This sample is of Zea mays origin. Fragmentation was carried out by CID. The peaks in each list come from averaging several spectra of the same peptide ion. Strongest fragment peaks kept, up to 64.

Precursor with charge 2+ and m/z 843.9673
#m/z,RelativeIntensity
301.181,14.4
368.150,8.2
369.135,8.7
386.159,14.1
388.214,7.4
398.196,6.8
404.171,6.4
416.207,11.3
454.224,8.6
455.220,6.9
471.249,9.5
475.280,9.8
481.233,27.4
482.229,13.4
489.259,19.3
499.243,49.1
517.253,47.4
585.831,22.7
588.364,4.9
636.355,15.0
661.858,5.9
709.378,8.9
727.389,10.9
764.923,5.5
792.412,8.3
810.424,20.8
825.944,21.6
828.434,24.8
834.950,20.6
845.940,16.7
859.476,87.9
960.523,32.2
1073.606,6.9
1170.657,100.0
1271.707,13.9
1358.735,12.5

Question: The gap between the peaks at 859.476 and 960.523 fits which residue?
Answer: Here the gap is 101.047, a match for threonine (T) with its residue mass of 101.048.

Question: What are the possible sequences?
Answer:
* GTGLSTPLTPSSLSQIK (99%)

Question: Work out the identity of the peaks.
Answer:
| m/z | ion |
|---|---|
| 1170.657 | y11 |
| 859.476 | y8 |
| 499.243 | b6-H2O |
| 517.253 | b6 |
| 960.523 | y9 |
| 828.434 | b9 |
| 585.831 | y11 2+ |
| 810.424 | b9-H2O |
| 834.950 | p-H2O 2+ |
| 489.259 | a6 |
| 636.355 | y12 2+ |
| 1271.707 | y12 |
| 1358.735 | y13 |
| 416.207 | b5 |
| 727.389 | b8 |
| 475.280 | y4 |
| 709.378 | b8-H2O |
| 388.214 | a5 |
| 1073.606 | y10 |
| 398.196 | b5-H2O |
| 764.923 | y15 2+ |
| 588.364 | y5 |

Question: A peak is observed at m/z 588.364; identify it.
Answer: m/z 588.364 is due to y5, that is, the last 5 residues (LSQIK), charge 1+.

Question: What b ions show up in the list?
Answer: b5, b6, b8 and b9.

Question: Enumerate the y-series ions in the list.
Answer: y4, y5, y8, y9, y10, y11, y12, y13 and y15.